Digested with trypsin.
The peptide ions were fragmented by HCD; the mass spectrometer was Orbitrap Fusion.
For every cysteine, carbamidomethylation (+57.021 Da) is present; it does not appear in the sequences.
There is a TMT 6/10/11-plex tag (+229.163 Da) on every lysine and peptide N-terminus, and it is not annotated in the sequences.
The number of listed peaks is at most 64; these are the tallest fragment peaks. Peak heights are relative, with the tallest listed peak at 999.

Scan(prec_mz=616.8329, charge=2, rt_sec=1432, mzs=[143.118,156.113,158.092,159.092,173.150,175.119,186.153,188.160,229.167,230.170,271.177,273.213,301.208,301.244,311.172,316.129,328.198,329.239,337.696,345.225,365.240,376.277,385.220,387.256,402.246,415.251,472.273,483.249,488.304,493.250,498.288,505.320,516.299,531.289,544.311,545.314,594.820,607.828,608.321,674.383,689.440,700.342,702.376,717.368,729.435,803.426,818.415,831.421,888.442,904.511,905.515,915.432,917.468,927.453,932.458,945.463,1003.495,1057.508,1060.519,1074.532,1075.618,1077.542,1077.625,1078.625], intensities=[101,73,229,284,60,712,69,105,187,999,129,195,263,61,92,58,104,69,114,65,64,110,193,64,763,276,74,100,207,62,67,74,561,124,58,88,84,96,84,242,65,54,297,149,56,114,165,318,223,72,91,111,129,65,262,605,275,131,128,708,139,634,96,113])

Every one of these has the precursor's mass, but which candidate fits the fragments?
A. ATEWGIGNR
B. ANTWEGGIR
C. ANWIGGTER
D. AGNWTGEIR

Answer: B (ANTWEGGIR).

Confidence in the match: 99%
Fragment ions: y(1)-NH3 (158.092), imm(W) (159.092), y(1) (175.119), cleaved tag (230.170), y(2)-NH3 (271.177), a(1) (273.213), b(1) (301.208), int WE (316.129), y(3)-NH3 (328.198), y(3) (345.225), y(4)-NH3 (385.220), a(2) (387.256), y(4) (402.246), b(2) (415.251), a(3) (488.304), b(3)-H2O (498.288), b(3) (516.299), y(5) (531.289), precursor-H2O 2+ (607.828), precursor-NH3 2+ (608.321), a(4) (674.383), y(6)-NH3 (700.342), b(4) (702.376), y(6) (717.368), a(5) (803.426), y(7) (818.415), b(5) (831.421), b(6) (888.442), y(8)-NH3 (915.432), a(7) (917.468), b(7)-H2O (927.453), y(8) (932.458), b(7) (945.463)